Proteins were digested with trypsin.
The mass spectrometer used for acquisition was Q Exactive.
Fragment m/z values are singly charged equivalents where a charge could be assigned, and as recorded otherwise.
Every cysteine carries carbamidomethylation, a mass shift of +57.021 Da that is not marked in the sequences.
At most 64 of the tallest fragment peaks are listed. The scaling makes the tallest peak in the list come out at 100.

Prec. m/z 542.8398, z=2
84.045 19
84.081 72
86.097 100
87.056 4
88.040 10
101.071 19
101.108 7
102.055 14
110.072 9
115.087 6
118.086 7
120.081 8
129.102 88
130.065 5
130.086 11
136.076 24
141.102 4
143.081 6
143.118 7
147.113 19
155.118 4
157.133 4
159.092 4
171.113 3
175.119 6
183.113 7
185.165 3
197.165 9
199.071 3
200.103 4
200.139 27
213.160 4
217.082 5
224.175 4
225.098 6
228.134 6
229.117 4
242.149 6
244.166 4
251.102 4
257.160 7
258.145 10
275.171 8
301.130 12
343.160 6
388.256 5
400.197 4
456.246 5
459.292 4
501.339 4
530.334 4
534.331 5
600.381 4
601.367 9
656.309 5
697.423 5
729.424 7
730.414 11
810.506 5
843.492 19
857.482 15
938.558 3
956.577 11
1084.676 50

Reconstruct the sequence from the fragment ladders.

The precursor ion at m/z 542.8398 carries charge 2+, so its neutral mass is 1083.665 Da.

Series: y; read from: C-terminus; start: water plus a proton (19.018):
y1 147.113: +128.095 = K
y2 275.171: +128.058 = Q
y3 388.256: +113.085 = L/I
y4 501.339: +113.083 = L/I
y6 730.414: +229.075 = a gap that could be D + N
y7 843.492: +113.078 = L/I
y8 956.577: +113.085 = L/I
Whole peptide (MH+) minus the last y ion: 128.10 = K

b ladder as read from the N-terminus, with a proton (1.007) as the base:
b 697.423: +696.416 = an open gap
b 810.506: +113.083 = L/I
b 938.558: +128.052 = Q
Final b -> MH+ less water: 128.10 = K

Sequence with mass gaps: KLL<gap 229.075>LLQK. L = Leu or Ile.

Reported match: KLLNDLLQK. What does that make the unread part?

- ND: calculated 229.070, observed 229.075
Calculated mass 1083.665 Da; observed 1083.665 Da.

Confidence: 99%
Annotated peaks:
m/z 84.045: imm Q-NH3
m/z 84.081: imm K-NH3
m/z 86.097: imm L/I
m/z 87.056: imm N
m/z 88.040: imm D
m/z 101.071: imm Q
m/z 101.108: a1
m/z 129.102: y1-H2O
m/z 130.086: y1-NH3
m/z 147.113: y1
m/z 224.175: b2-H2O
m/z 257.160: y2-H2O
m/z 258.145: y2-NH3
m/z 275.171: y2
m/z 343.160: internal LND
m/z 388.256: y3
m/z 456.246: internal LLND
m/z 501.339: y4
m/z 534.331: precursor-NH3(2+)
m/z 697.423: b6
m/z 730.414: y6
m/z 810.506: b7
m/z 843.492: y7
m/z 938.558: b8
m/z 956.577: y8
m/z 1084.676: precursor